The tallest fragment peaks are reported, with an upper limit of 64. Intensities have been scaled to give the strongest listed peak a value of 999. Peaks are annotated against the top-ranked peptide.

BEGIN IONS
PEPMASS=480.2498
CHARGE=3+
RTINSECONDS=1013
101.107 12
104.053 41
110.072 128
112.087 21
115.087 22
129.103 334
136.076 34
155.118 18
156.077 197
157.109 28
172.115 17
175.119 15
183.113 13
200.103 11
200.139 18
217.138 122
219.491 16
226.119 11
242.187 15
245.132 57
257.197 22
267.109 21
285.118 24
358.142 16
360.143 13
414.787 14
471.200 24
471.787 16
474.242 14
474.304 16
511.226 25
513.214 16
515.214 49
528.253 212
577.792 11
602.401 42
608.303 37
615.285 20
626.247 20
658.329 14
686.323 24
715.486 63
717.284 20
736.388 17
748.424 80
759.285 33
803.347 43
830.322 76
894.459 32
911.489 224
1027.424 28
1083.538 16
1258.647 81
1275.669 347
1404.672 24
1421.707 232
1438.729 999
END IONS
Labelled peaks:
m/z 911.489: y7
m/z 1083.538: y9
m/z 577.792: y10++
m/z 528.253: b5
m/z 615.285: b6
m/z 686.323: b7
m/z 608.303: y4-NH3
m/z 736.388: y5-NH3
m/z 894.459: y7-NH3
m/z 511.226: b5-NH3
m/z 658.329: a7
m/z 474.242: parent-H2O+++
m/z 1438.729: parent
m/z 101.107: K immonium
m/z 104.053: M immonium
m/z 112.087: R-NH3 immonium
m/z 136.076: Y immonium
Peptide call: RQAGDSAKMRRY
How sure: very likely, 90%
Competing matches: none close
Formula: C58H99N23O18S | Cleavages seen: 5 of 11 | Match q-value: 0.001 | Protein match: Coiled-coil and C2 domain-containing protein 1A (CC2D1A, Q6P1N0) | Residues: 155-166 | Protein's organism: Homo sapiens

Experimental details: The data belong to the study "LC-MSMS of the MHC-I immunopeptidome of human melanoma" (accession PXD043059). Sample origin: Homo sapiens. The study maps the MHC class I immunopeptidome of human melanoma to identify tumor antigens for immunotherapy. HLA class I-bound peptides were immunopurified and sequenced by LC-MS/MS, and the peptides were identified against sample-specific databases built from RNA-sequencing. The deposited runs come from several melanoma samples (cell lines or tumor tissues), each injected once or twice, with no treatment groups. Experimental condition: extract: MHC class I immunoprecipitated peptides. The peptides were not produced by a protease digestion step. Source instrument: orbitrap.